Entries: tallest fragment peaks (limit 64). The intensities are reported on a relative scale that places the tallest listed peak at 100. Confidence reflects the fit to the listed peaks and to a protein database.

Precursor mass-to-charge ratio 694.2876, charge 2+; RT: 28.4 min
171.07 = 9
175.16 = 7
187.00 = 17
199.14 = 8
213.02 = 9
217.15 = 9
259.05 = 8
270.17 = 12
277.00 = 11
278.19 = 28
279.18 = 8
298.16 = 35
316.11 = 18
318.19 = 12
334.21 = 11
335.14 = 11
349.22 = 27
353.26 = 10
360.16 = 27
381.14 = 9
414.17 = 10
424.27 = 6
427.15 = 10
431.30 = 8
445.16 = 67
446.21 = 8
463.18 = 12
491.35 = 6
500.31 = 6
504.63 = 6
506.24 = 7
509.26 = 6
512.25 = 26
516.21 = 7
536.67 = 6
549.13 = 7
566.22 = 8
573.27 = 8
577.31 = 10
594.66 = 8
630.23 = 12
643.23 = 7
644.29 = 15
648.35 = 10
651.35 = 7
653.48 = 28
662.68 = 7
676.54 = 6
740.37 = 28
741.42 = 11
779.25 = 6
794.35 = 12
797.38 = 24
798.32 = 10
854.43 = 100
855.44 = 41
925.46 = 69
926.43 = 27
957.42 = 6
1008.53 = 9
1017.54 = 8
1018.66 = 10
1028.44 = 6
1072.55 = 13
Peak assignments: 278.19 is y2, 349.22 is y3, 512.25 is y4, 643.23 is y5, 740.37 is y6, 797.38 is y7, 854.43 is y8, 925.46 is y9, 1072.55 is y10, 536.67 is y10 2+, 187.00 is b2, 316.11 is b3, 463.18 is b4, 648.35 is b7, 298.16 is b3-H2O, 445.16 is b4-H2O, 516.21 is b5-H2O, 573.27 is b6-H2O, 630.23 is b7-H2O, 506.24 is a5, 446.21 is b4-H2O isotope, 741.42 is y6 isotope, 798.32 is y7 isotope, 855.44 is y8 isotope, 926.43 is y9 isotope
Best match: EGEM[+15.9949]AGGPMYAMK (prob. 0.99)
Chemical formula: C57H90N14O20S3
Calculated mass: 1386.5618 Da
Error: -0.8 ppm
Share of listed intensity explained: 63%
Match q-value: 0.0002
Observed mass: 1386.561 Da
Residues whose order the peaks leave open: E1-G2, M12-K13

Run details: The proteins were cleaved with trypsin. Spectra from Orbitrap Fusion Lumos, fragmentation method HCD. Fragments were measured at unit resolution, so match them within 0.5 m/z.